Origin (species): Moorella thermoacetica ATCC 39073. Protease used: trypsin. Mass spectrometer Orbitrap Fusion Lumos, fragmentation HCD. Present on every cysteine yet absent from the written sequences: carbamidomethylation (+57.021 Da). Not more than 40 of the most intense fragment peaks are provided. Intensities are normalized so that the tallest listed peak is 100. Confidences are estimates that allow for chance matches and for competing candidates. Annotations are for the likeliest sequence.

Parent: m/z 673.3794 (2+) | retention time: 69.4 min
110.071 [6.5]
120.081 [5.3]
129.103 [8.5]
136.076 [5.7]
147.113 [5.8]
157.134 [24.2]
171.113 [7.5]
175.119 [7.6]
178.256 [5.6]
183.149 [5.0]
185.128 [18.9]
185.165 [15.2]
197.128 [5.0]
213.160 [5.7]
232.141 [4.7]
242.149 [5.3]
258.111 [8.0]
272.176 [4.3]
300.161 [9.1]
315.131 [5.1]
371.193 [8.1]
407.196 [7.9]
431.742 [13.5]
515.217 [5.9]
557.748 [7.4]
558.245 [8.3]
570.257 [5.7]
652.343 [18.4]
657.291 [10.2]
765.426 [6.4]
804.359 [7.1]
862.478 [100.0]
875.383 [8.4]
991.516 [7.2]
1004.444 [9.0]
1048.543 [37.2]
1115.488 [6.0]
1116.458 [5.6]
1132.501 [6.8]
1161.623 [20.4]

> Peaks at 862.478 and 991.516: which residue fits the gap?
The observed gap, 129.038, agrees with the residue mass of glutamate (E), 129.043.

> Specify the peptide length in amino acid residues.
13 residues long.

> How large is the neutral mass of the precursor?
Take the m/z, subtract 1.00728, multiply what remains by 2, and you get 1344.744 Da.

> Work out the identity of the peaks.
y(1) +R 175.119, y(2) +G 232.141, y(6) 652.343, y(7) +I 765.426, y(8) +P 862.478, y(8) 2+ 431.742, y(9) +E 991.516, y(10) +G 1048.543, y(11) +L 1161.623, b(2) +AI 185.128, a(2) 157.134, int(LG) 171.113, imm Y 136.076

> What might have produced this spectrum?
AILGEPIGTYVGR, firm
Probable co-eluting peptide: VLQEAFSYMEK, charge 2, m/z 672.83; its peaks: y(1) 147.113, b(2) 213.160, y(3) 407.196, y(4) 570.257, y(5) 657.291, y(6) 804.359, y(8) 1004.444, y(9) 1132.501